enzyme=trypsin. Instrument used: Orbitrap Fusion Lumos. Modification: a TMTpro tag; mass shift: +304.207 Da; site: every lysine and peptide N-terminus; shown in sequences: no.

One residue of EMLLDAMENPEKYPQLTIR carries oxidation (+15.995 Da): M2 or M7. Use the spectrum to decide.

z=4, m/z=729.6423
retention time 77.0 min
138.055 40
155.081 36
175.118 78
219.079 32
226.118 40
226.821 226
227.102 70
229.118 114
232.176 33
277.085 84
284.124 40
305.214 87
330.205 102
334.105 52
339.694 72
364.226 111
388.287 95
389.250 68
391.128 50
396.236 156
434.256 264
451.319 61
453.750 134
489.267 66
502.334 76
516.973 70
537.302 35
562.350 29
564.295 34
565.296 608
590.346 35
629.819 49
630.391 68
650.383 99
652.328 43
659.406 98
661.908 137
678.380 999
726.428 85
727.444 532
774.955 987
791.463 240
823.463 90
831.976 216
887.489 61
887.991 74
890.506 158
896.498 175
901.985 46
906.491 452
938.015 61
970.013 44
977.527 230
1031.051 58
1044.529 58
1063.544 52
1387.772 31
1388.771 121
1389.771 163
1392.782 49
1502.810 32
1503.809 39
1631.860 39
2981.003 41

Site: M7. Peptide: EMLLDAM[Oxidation]ENPEKYPQLTIR. Supporting ion data: b2 at 565.296, b3 at 678.380 and b5 at 906.491. Fit: M7, not M2.

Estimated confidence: confident, 99%
Explained peaks: {"175.118": "y1", "389.250": "y3", "502.334": "y4", "630.391": "y5", "727.444": "y6", "364.226": "y6^2+", "890.506": "y7", "661.908": "y8^2+", "726.428": "y9^2+", "774.955": "y10^2+", "516.973": "y10^3+", "831.976": "y11^2+", "896.498": "y12^2+", "970.013": "y13^2+", "434.256": "b1", "565.296": "b2", "678.380": "b3", "791.463": "b4", "906.491": "b5", "977.527": "b6", "823.463": "y11-NH3^2+", "887.489": "y12-H2O^2+", "887.991": "y12-NH3^2+", "938.015": "y13-CH4SO^2+", "537.302": "a2", "650.383": "a3", "219.079": "AM[Oxidation] internal", "226.118": "PQ internal", "227.102": "PE internal", "229.118": "LD internal", "277.085": "M[Oxidation]E internal", "334.105": "DAM[Oxidation] internal", "391.128": "M[Oxidation]EN internal", "562.350": "EK internal", "659.406": "PEK internal", "305.214": "whole tag"}